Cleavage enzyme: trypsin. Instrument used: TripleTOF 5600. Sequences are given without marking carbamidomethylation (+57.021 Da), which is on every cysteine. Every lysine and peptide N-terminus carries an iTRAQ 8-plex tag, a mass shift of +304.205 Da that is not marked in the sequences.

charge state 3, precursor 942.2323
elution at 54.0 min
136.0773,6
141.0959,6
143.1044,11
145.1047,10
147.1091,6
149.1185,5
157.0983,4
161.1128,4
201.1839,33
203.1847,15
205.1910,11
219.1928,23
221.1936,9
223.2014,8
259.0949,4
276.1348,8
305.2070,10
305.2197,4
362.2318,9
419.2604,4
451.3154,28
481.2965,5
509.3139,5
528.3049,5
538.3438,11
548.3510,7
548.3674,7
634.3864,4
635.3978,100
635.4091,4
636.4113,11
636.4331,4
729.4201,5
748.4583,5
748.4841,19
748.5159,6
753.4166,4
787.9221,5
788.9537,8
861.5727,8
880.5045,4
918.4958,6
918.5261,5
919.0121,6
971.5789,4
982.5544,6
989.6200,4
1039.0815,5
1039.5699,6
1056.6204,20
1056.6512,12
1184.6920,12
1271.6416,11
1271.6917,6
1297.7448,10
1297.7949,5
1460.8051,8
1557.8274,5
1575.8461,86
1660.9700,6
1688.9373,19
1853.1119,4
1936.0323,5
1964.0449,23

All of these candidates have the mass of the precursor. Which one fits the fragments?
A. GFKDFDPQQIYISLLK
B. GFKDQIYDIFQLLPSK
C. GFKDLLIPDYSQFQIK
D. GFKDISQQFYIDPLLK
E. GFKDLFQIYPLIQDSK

B, namely GFKDQIYDIFQLLPSK. Match counts for b and y ions: 3 for A, 16 for B, 3 for C, 3 for D and 4 for E.

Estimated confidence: 0.99
Annotation: 136.0773 imm Y | 276.1348 internal FQ | 362.2318 b1 | 451.3154 y1 | 481.2965 a2 | 538.3438 y2 | 635.3978 y3 | 748.4841 y4 | 861.5727 y5 | 918.5261 b10²⁺ | 982.5544 b11²⁺ | 989.6200 y6 | 1039.0815 b12²⁺ | 1056.6204 b4 | 1184.6920 b5 | 1297.7949 b6 | 1460.8051 b7 | 1557.8274 b8-H2O | 1575.8461 b8 | 1688.9373 b9 | 1964.0449 b11